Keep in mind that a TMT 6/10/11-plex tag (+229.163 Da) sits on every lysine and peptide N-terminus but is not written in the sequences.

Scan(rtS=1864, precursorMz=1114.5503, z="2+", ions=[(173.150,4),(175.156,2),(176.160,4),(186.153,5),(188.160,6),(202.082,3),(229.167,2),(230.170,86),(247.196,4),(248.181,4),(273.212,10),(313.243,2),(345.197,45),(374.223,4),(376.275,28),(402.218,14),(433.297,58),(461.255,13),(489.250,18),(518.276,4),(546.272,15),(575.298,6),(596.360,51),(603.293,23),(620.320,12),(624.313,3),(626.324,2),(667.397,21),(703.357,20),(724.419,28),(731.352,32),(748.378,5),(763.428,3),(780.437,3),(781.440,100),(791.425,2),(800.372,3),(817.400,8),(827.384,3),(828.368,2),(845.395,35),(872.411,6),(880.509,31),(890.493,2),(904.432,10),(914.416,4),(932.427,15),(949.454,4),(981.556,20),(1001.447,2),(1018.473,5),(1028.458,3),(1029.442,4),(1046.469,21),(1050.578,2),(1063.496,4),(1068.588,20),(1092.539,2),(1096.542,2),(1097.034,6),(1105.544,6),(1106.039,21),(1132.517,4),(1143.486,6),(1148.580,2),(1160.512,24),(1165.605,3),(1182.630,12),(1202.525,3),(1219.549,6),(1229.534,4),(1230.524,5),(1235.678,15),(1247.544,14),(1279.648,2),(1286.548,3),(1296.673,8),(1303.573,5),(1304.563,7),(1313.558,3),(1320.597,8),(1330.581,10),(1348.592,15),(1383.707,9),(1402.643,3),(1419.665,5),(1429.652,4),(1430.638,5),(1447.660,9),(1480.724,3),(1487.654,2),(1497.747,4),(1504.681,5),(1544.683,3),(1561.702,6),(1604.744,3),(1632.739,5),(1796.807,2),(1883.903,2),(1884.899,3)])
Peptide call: DGSGGQNSNNSTVGGAYGK - 99%
Modifications: only the fixed ones
Molecular formula: C85[13C]8H148N26[15N]2O35
Bond coverage: 18 of 18
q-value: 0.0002
Precursor neutral mass: 2227.086 Da
Peak labels:
m/z 781.440: y_6
m/z 230.170: tag ion
m/z 433.297: y_2
m/z 596.360: y_3
m/z 345.197: b_1
m/z 845.395: b_7
m/z 731.352: b_6
m/z 880.509: y_7
m/z 724.419: y_5
m/z 376.275: y_1
m/z 1160.512: b_10
m/z 603.293: b_5
m/z 1106.039: precursor-NH3++
m/z 667.397: y_4
m/z 1046.469: b_9
m/z 1068.588: y_9
m/z 703.357: a_6
m/z 981.556: y_8
m/z 489.250: b_3
m/z 1348.592: b_12
m/z 546.272: b_4
m/z 932.427: b_8
m/z 1247.544: b_11
m/z 402.218: b_2
m/z 461.255: a_3
m/z 1182.630: y_10
m/z 1330.581: b_12-H2O
m/z 904.432: a_8
m/z 1447.660: b_13
m/z 1383.707: y_12
m/z 817.400: a_7
m/z 1320.597: a_12
m/z 1296.673: y_11
m/z 1143.486: b_10-NH3
m/z 1105.544: precursor-H2O++
m/z 1219.549: a_11
m/z 1561.702: b_15
m/z 575.298: a_5
m/z 1504.681: b_14
m/z 1419.665: a_13
m/z 1632.739: b_16
m/z 1230.524: b_11-NH3
m/z 1430.638: b_13-NH3
m/z 1018.473: a_9
m/z 1132.517: a_10
m/z 1229.534: b_11-H2O
m/z 1429.652: b_13-H2O
m/z 374.223: a_2
m/z 1497.747: y_13
m/z 1029.442: b_9-NH3
m/z 914.416: b_8-H2O
m/z 518.276: a_4
m/z 1028.458: b_9-H2O
m/z 1604.744: a_16
m/z 1165.605: y_10-NH3
m/z 1544.683: b_15-NH3
m/z 1884.899: y_18 isotope
m/z 827.384: b_7-H2O
m/z 1480.724: y_13-NH3
m/z 202.082: int. NS
m/z 1279.648: y_11-NH3
m/z 1487.654: b_14-NH3
m/z 1050.578: y_9-H2O
m/z 1883.903: y_18
m/z 828.368: b_7-NH3

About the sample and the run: Sample organism: Drosophila melanogaster. Experimental condition: run type: fraction series; strain: w1118; material: thorax (skeletal muscle), male; mixed conditions: age 1 week and 8 weeks; fraction: 9. Cleaved with trypsin. Measured on Orbitrap Fusion (HCD).